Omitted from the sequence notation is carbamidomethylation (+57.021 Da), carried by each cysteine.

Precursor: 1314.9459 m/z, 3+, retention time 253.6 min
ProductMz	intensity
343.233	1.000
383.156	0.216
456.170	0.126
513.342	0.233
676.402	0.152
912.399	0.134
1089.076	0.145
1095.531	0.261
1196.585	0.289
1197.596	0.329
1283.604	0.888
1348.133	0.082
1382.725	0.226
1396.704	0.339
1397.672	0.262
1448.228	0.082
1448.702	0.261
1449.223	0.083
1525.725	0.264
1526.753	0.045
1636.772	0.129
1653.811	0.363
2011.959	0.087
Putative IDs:
  LNFPDQDVACVTGEGSIQMNIQELSTCMQYGLPVK - good, 90%
PTMs: only the fixed ones | Calculated monoisotopic mass: 3941.8308 Da | Backbone bonds with an ion: 10 of 34 | Protein: Acetolactate synthase (ilvI, Q88DY8) | Protein positions: 437-471 | Species: Pseudomonas putida | Residues the ladder does not order: L1-Q18, M19-I21, C27-Q29, G31-L32, P33-K35
Peak labels: [(343.233, "y3"), (456.170, "PDQD internal"), (513.342, "y5"), (676.402, "y6"), (912.399, "b8-17"), (1095.531, "y9"), (1196.585, "y10"), (1197.596, "y10+i"), (1283.604, "y11"), (1396.704, "y12"), (1525.725, "y13"), (1636.772, "y14-17"), (1653.811, "y14"), (2011.959, "y17")]

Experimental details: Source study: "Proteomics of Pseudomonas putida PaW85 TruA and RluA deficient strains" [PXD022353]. The biological material was derived from Pseudomonas putida KT2440. Experimental condition: strain: PaW85 (KT2440 isogenic); material: whole cells; genotype: truA deletion; medium: M9 glucose + casamino acids; time: mid-log phase. The peptides result from digestion with trypsin. Analysis was carried out on LTQ Orbitrap XL.